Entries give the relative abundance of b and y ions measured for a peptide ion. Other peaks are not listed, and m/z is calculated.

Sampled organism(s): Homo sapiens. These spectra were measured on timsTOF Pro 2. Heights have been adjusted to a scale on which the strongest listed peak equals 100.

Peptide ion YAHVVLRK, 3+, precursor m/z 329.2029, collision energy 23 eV
303.214 24 y2
372.167 46 b3
416.298 71 y3
471.235 34 b4
515.366 100 y4
614.435 19 y5

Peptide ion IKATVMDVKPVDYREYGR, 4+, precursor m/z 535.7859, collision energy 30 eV
313.223 55 b3
422.209 53 y6^2
513.340 29 b5
524.246 15 y4
577.783 100 y9^2
641.831 35 y10^2
644.380 29 b6
680.347 18 y5
691.365 70 y11^2
748.878 15 y12^2
759.407 8 b7
814.398 61 y13^2
843.411 46 y6
858.475 18 b8
873.466 30 b15^2
914.457 38 y15^2
949.975 28 y16^2
958.438 27 y7
1154.559 5 y9

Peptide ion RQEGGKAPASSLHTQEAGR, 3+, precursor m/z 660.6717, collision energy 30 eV
303.178 59 y3
399.696 75 y7^2
412.722 62 b8^2
448.241 79 b9^2
456.238 100 y8^2
499.754 58 y9^2
528.253 96 b5
543.270 58 y10^2
560.279 56 y5
591.815 50 b12^2
627.315 70 y12^2
656.347 40 b6
660.344 69 b13^2
661.326 73 y6
710.868 87 b14^2
727.385 79 b7
774.898 38 b15^2
798.385 73 y7
895.474 24 b9
911.469 36 y8
912.453 44 y18^2
998.501 16 y9
1069.538 51 b11
1085.533 50 y10
1182.623 40 b12
1253.623 36 y12

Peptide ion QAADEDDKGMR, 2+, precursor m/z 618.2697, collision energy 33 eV
363.181 53 y3
386.167 26 b4
491.276 100 y4
606.303 59 y5
721.330 46 y6
850.372 43 y7
965.399 56 y8
1036.436 71 y9
1107.474 23 y10

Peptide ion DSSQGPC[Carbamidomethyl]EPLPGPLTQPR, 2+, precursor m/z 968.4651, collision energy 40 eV
272.172 29 y2
400.230 13 y3
418.157 40 b4
475.178 53 b5
501.278 27 y4
711.415 35 y6
732.262 22 b7
768.436 33 y7
861.304 39 b8
865.489 100 y8
958.357 27 b9
978.573 16 y9
1071.441 32 b10
1075.626 20 y10
1204.668 26 y11
1364.699 8 y12
1461.752 18 y13

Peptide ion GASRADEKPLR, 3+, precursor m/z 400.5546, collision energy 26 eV
288.203 39 y2
372.199 13 b4
385.256 83 y3
443.236 10 b5
492.783 17 y8^2
513.272 15 b10^2
513.351 21 y4
536.299 40 y9^2
558.263 100 b6
571.817 11 y10^2
642.393 9 y5
687.306 14 b7
757.420 16 y6
815.401 11 b8
828.457 10 y7

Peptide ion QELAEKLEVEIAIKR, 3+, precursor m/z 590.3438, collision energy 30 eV
300.713 39 y5^2
303.214 30 y2
371.193 18 b3
414.769 25 y7^2
416.298 23 y3
442.230 19 b4
487.335 46 y4
571.272 15 b5
599.880 16 y10^2
600.419 100 y5
664.401 35 y11^2
699.919 63 y12^2
729.462 56 y6
756.461 26 y13^2
828.530 24 y7
957.573 24 y8
1070.657 18 y9
1198.752 11 y10

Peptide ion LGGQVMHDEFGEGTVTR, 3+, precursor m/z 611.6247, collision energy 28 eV
276.167 59 y2
356.193 62 b4
375.235 34 y3
419.697 74 b8^2
433.722 47 y8^2
476.283 28 y4
484.219 60 b9^2
533.304 100 y5
624.286 78 y11^2
650.785 35 b12^2
662.347 9 y6
689.806 95 y12^2
719.368 98 y7
723.361 45 b7
739.341 71 y13^2
831.881 65 y15^2
860.391 82 y16^2
866.437 9 y8
967.430 46 b9
995.479 78 y9
1110.506 33 y10
1114.499 56 b10
1171.520 47 b11
1247.565 21 y11

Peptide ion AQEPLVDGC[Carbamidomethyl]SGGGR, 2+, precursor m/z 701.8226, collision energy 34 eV
329.146 19 b3
433.215 35 y5
539.282 21 b5
593.246 33 y6
638.351 19 b6
650.267 29 y7
753.378 36 b7
765.294 100 y8
864.363 56 y9
977.447 19 y10
1057.462 14 b10
1074.500 50 y11
1114.483 28 b11
1171.505 5 b12
1203.542 26 y12

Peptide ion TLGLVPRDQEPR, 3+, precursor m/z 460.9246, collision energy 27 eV
272.172 22 y2
385.245 9 b4
401.214 8 y3
449.230 18 y7^2
498.765 10 y8^2
529.273 12 y4
555.301 13 b10^2
555.307 9 y9^2
583.817 100 y10^2
640.359 12 y11^2
644.300 12 y5
897.454 9 y7
980.552 4 b9

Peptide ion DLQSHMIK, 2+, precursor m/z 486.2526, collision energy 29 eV
357.177 23 b3
391.237 42 y3
444.209 40 b4
528.296 35 y4
581.268 15 b5
615.328 100 y5
712.308 42 b6
743.387 47 y6
825.392 23 b7

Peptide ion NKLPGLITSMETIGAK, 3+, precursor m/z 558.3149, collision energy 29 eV
243.145 37 b2
275.171 23 y3
356.229 32 b3
375.197 23 y7^2
388.255 17 y4
419.263 33 b8^2
469.237 36 y9^2
489.303 48 y5
510.303 50 b5
582.321 38 y11^2
618.346 100 y6
623.388 70 b6
659.358 28 y13^2
736.472 35 b7
749.386 35 y7
836.418 23 y8
837.519 40 b8
924.551 24 b9
937.466 23 y9
1050.550 35 y10
1184.634 24 b11